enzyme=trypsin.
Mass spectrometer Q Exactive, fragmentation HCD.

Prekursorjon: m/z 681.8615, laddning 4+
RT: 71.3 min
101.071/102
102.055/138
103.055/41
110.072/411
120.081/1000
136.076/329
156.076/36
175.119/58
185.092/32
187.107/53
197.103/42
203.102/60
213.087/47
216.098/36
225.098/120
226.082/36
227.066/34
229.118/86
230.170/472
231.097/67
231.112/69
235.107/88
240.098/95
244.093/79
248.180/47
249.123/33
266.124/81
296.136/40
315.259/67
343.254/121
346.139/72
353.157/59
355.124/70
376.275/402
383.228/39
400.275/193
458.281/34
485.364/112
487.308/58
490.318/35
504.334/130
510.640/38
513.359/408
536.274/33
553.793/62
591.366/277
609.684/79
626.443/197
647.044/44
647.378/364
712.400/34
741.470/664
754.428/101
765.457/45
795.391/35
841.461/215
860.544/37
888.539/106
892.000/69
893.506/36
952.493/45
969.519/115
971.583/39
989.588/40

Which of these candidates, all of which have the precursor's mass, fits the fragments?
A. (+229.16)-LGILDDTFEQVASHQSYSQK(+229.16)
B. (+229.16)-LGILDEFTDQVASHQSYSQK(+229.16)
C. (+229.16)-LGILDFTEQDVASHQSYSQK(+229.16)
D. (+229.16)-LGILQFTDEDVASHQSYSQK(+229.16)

C, that is, (+229.16)-LGILDFTEQDVASHQSYSQK(+229.16).

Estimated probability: 99%
Labelled peaks: {"101.071": "immonium Q", "102.055": "immonium E", "110.072": "immonium H", "120.081": "immonium F", "136.076": "immonium Y", "197.103": "int. SH-CO", "203.102": "int. TE-CO", "213.087": "int. TE-H2O", "216.098": "int. QS", "225.098": "int. SH", "229.118": "int. LD", "230.170": "whole tag", "231.097": "int. TE", "231.112": "int. FT-H2O", "244.093": "int. QD", "249.123": "int. FT", "266.124": "int. HQ", "296.136": "int. ASH", "315.259": "a1", "343.254": "b1", "353.157": "int. SHQ", "376.275": "y1", "400.275": "b2", "485.364": "a3", "487.308": "y2-NH3", "504.334": "y2", "513.359": "b3", "536.274": "y12³⁺", "553.793": "y7²⁺", "591.366": "y3", "626.443": "b4", "741.470": "b5", "754.428": "y4", "795.391": "y12-NH3²⁺", "841.461": "y5", "860.544": "a6", "888.539": "b6", "952.493": "y6-NH3", "969.519": "y6", "971.583": "b7-H2O", "989.588": "b7"}